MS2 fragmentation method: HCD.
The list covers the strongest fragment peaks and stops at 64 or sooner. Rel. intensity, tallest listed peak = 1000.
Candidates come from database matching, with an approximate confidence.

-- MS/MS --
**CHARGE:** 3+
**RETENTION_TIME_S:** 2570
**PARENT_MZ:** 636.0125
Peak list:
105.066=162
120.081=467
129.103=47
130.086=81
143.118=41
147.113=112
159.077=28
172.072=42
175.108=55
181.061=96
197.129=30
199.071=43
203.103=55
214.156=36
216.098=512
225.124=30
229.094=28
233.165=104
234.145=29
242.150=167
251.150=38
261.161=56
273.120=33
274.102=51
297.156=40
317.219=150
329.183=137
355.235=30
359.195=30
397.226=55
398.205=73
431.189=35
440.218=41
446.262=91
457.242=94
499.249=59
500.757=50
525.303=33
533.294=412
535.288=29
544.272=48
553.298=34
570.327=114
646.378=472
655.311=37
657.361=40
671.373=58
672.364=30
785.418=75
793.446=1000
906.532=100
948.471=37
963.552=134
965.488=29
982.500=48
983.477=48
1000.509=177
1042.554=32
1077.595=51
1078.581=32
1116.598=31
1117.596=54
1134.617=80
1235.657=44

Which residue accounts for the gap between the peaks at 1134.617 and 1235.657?
A difference of 101.040 is observed; it matches threonine (T), residue mass 101.048.

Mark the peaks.
147.113 y1, 317.219 y3, 446.262 y4, 533.294 y5, 646.378 y6, 793.446 y7, 397.226 y7^2, 906.532 y8, 963.552 y9, 1077.595 y10, 1134.617 y11, 1235.657 y12, 216.098 b2, 329.183 b3, 457.242 b4, 570.327 b5, 671.373 b6, 1000.509 b10, 129.103 y1-H2O, 130.086 y1-NH3, 1116.598 y11-H2O, 1117.596 y11-NH3, 199.071 b2-NH3, 440.218 b4-NH3, 553.298 b5-NH3, 982.500 b10-H2O, 983.477 b10-NH3, 159.077 int. TG, 172.072 int. GN, 175.108 int. TT-CO, 203.103 int. TT, 214.156 int. QL-CO, 229.094 int. GNG, 233.165 int. LF-CO, 242.150 int. QL, 261.161 int. LF, 273.120 int. TGN, 274.102 int. SEG, 355.235 int. LQL, 120.081 immonium F

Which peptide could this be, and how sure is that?
SQLQLTTGNGLFLSEGLK
Match probability: 0.99